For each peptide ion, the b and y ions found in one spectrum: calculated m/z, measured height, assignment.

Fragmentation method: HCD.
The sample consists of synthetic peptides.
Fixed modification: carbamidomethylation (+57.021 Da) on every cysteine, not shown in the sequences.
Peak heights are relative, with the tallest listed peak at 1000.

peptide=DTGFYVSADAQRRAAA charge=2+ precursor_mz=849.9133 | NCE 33
- 161.092	7 (y2)
- 217.082	45 (b2)
- 232.129	3 (y3)
- 274.103	106 (b3)
- 388.230	49 (y4)
- 421.172	160 (b4)
- 429.731	31 (y8^2+)
- 465.249	18 (y9^2+)
- 508.765	44 (y10^2+)
- 544.331	10 (y5)
- 558.299	37 (y11^2+)
- 584.235	99 (b5)
- 639.831	47 (y12^2+)
- 672.390	19 (y6)
- 683.304	43 (b6)
- 713.365	34 (y13^2+)
- 734.352	59 (b13^2+)
- 741.876	68 (y14^2+)
- 743.427	212 (y7)
- 769.871	23 (b14^2+)
- 792.400	1000 (y15^2+)
- 805.390	45 (b15^2+)
- 858.454	18 (y8)
- 929.491	12 (y9)
- 1016.523	39 (y10)
- 1115.592	19 (y11)
- 1278.655	13 (y12)
- 1311.596	5 (b12)

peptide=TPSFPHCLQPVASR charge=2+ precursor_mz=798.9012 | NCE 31
- 175.119	93 (y1)
- 199.108	168 (b2)
- 262.151	34 (y2)
- 286.140	111 (b3)
- 333.188	39 (y3)
- 433.208	116 (b4)
- 529.309	330 (y5)
- 534.274	420 (y9^2+)
- 582.801	764 (y10^2+)
- 656.335	180 (y11^2+)
- 657.368	139 (y6)
- 667.320	33 (b6)
- 699.851	122 (y12^2+)
- 748.377	189 (y13^2+)
- 770.452	188 (y7)
- 930.483	456 (y8)
- 1067.542	234 (y9)
- 1068.493	120 (b9)
- 1164.594	1000 (y10)
- 1311.663	35 (y11)
- 1398.695	136 (y12)

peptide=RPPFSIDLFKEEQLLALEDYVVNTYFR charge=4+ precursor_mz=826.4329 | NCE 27
- 175.119	109 (y1)
- 254.161	42 (b2)
- 322.187	213 (y2)
- 349.703	3 (b6^2+)
- 350.674	11 (y5^2+)
- 400.208	55 (y6^2+)
- 407.216	11 (b7^2+)
- 449.743	40 (y7^2+)
- 463.758	25 (b8^2+)
- 485.251	220 (y3)
- 487.258	7 (b12^3+)
- 498.282	19 (b4)
- 529.944	44 (b13^3+)
- 531.274	44 (y8^2+)
- 537.293	20 (b9^2+)
- 567.638	119 (b14^3+)
- 585.314	14 (b5)
- 586.298	247 (y4)
- 588.788	8 (y9^2+)
- 601.340	10 (b10^2+)
- 605.333	193 (b15^3+)
- 629.012	277 (b16^3+)
- 653.309	18 (y10^2+)
- 665.861	17 (b11^2+)
- 666.707	125 (b17^3+)
- 698.398	36 (b6)
- 700.341	753 (y5)
- 709.721	46 (b18^3+)
- 709.851	19 (y11^2+)
- 730.383	52 (b12^2+)
- 745.370	5 (y12^2+)
- 748.063	24 (b19^3+)
- 793.074	9 (y19^3+)
- 794.412	234 (b13^2+)
- 799.410	1000 (y6)
- 802.418	33 (b20^3+)
- 813.425	63 (b7)
- 835.441	35 (b21^3+)
- 850.954	482 (b14^2+)
- 868.463	10 (b22^3+)
- 898.478	417 (y7)
- 906.478	6 (b23^3+)
- 907.496	406 (b15^2+)
- 926.509	48 (b8)
- 940.160	38 (b24^3+)
- 943.015	693 (b16^2+)
- 999.557	180 (b17^2+)
- 1043.537	9 (b26^3+)
- 1061.542	128 (y8)
- 1064.078	72 (b18^2+)
- 1073.578	78 (b9)
- 1121.591	576 (b19^2+)
- 1176.568	185 (y9)
- 1201.673	10 (b10)
- 1203.123	239 (b20^2+)
- 1252.657	85 (b21^2+)
- 1302.191	18 (b22^2+)
- 1303.163	13 (y21^2+)
- 1305.611	104 (y10)
- 1330.715	5 (b11)
- 1418.695	20 (y11)
- 1489.732	14 (y12)

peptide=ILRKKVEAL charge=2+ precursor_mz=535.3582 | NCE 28
- 132.102	64 (y1)
- 203.139	94 (y2)
- 227.175	23 (b2)
- 332.182	44 (y3)
- 369.771	33 (b6^2+)
- 383.277	27 (b3)
- 431.250	11 (y4)
- 434.292	446 (b7^2+)
- 469.811	1000 (b8^2+)
- 478.816	357 (y8^2+)
- 511.371	44 (b4)
- 559.345	19 (y5)
- 639.466	109 (b5)
- 687.440	26 (y6)
- 738.535	160 (b6)
- 843.541	35 (y7)
- 867.577	134 (b7)
- 938.615	20 (b8)
- 956.625	42 (y8)

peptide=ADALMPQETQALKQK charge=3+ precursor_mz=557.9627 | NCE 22
- 147.113	9 (y1)
- 187.071	197 (b2)
- 258.108	187 (b3)
- 275.171	6 (y2)
- 371.193	98 (b4)
- 403.266	7 (y3)
- 408.751	3 (y7^2+)
- 473.272	2 (y8^2+)
- 502.233	63 (b5)
- 516.350	3 (y4)
- 537.301	14 (y9^2+)
- 585.828	1000 (y10^2+)
- 587.388	3 (y5)
- 651.348	792 (y11^2+)
- 699.358	2 (b13^2+)
- 707.890	320 (y12^2+)
- 727.344	1 (b7)
- 743.408	522 (y13^2+)
- 763.388	2 (b14^2+)
- 800.922	119 (y14^2+)
- 816.494	6 (y7)
- 945.536	6 (y8)
- 1073.595	2 (y9)
- 1170.648	13 (y10)

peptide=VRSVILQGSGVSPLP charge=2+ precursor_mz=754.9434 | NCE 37
- 116.071	1000 (y1)
- 229.155	163 (y2)
- 256.177	53 (b2)
- 326.207	178 (y3)
- 343.209	32 (b3)
- 398.756	58 (b7^2+)
- 413.239	86 (y4)
- 427.266	62 (b8^2+)
- 442.277	131 (b4)
- 499.293	27 (b10^2+)
- 555.361	440 (b5)
- 640.870	89 (b13^2+)
- 668.445	381 (b6)
- 796.504	570 (b7)
- 853.525	172 (b8)
- 940.557	211 (b9)
- 997.579	590 (b10)
- 1096.647	306 (b11)
- 1166.678	287 (y12)
- 1183.679	644 (b12)
- 1280.732	23 (b13)
- 1393.816	165 (b14)

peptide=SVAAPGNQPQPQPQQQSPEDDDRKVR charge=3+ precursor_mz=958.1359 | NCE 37
- 175.119	230 (y1)
- 187.108	836 (b2)
- 258.145	1000 (b3)
- 274.187	37 (y2)
- 279.695	85 (y4^2+)
- 329.182	79 (b4)
- 337.209	76 (y5^2+)
- 394.722	58 (y6^2+)
- 402.282	123 (y3)
- 452.236	28 (y7^2+)
- 483.256	13 (b6)
- 558.383	278 (y4)
- 565.283	97 (y9^2+)
- 597.299	10 (b7)
- 608.799	78 (y10^2+)
- 672.829	15 (y11^2+)
- 673.410	183 (y5)
- 725.358	25 (b8)
- 736.858	15 (y12^2+)
- 788.437	166 (y6)
- 800.887	11 (y13^2+)
- 822.410	6 (b9)
- 849.414	401 (y14^2+)
- 903.464	33 (y7)
- 913.443	17 (y15^2+)
- 961.969	496 (y16^2+)
- 1025.999	28 (y17^2+)
- 1074.525	682 (y18^2+)
- 1129.560	34 (y9)
- 1138.554	14 (y19^2+)
- 1195.576	33 (y20^2+)
- 1216.592	32 (y10)
- 1224.087	76 (y21^2+)
- 1272.613	373 (y22^2+)
- 1272.633	373 (b13)
- 1300.110	16 (b24^2+)
- 1308.131	31 (y23^2+)
- 1343.650	62 (y24^2+)
- 1344.650	57 (y11)
- 1697.820	9 (y14)